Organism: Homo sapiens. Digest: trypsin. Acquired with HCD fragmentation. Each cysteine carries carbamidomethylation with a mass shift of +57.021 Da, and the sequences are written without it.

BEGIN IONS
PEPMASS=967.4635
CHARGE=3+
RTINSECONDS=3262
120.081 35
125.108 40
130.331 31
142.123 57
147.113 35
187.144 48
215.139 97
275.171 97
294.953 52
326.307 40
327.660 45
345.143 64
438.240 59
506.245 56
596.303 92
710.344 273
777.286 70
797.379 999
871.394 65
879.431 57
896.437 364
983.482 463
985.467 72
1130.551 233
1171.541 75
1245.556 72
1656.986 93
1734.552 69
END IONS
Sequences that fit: {"LTSQEILDHPWFSTDFSVSNSAYGAK": 0.90}
Modified residues: none | Chemical formula: C131H190N32O43 | Calculated monoisotopic mass: 2899.3665 Da | Error: +0.8 ppm | Explained intensity: 82% | Protein's organism: Homo sapiens | Residues whose order the peaks leave open: L1-T2, S3-E5, I6-T14, S21-A22, G24-A25
Fragment ions:
* 120.081 = imm F
* 147.113 = y1
* 187.144 = a2
* 215.139 = b2
* 275.171 = y3
* 345.143 = int(SQE)
* 438.240 = y4
* 596.303 = y6
* 710.344 = y7
* 797.379 = y8
* 879.431 = y9-NH3
* 896.437 = y9
* 983.482 = y10
* 1130.551 = y11
* 1171.541 = y21(2+)
* 1245.556 = y12